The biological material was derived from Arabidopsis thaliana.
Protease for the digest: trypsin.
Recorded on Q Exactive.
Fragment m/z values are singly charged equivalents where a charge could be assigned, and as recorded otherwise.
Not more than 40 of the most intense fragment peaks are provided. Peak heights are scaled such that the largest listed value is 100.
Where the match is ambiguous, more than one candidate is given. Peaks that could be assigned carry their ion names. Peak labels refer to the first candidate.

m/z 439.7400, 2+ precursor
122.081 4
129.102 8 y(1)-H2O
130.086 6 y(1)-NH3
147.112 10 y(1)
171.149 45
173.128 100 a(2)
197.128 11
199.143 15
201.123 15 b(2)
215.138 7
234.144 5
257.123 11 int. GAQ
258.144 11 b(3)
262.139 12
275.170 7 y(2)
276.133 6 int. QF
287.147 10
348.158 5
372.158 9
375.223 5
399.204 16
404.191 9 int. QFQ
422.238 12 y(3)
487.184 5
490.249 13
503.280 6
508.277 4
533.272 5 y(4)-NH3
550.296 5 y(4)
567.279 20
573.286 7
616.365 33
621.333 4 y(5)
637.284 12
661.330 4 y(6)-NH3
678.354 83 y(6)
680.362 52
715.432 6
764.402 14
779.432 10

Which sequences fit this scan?
1. SLGAQFQK 99%